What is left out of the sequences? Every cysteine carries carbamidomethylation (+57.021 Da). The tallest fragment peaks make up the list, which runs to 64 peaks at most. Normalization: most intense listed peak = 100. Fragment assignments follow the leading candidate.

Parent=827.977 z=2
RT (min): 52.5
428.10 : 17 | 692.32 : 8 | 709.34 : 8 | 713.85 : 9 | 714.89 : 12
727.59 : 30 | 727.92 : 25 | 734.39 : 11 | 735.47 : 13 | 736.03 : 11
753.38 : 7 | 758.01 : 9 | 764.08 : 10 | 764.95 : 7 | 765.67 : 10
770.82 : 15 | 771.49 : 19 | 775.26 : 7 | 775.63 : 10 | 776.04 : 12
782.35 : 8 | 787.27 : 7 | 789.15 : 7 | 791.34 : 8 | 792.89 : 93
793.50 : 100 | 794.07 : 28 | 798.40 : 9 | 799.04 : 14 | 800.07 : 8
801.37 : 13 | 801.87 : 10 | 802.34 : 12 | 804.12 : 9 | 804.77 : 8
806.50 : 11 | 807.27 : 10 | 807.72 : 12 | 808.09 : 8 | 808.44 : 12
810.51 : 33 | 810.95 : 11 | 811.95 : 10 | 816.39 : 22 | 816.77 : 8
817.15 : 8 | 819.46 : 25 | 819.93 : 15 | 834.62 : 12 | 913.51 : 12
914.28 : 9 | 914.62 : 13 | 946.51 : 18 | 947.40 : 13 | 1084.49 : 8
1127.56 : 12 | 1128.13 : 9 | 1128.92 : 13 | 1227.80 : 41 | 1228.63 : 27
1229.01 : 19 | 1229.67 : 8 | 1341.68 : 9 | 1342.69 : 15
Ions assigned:
ion	m/z
y7	734.39
y9 +IV	946.51
y12 +PAI	1227.80
y13 +N	1341.68
y14(2+) +K	735.47
b4	428.10
b7 +PAI	709.34
y8-NH3	816.39
b7-NH3	692.32
y9+i	947.40
y12+i	1228.63
Hits: {"NAKNPAIIVGAGLFNR": "90%"}
Chemical formula: C74H123N23O20
Theoretical neutral mass: 1653.9315 Da
Explained intensity: 19%
Measured neutral mass: 1653.939 Da
Residues whose order the peaks leave open: N1-A2, P5-I7, I8-V9, G10-R16

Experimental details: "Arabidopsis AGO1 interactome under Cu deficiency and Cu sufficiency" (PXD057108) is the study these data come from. The sample originates from Arabidopsis thaliana. Peptides were produced with trypsin as the protease. Acquisition: CID on Orbitrap Fusion. Expect fragment mass errors of up to 0.5 m/z.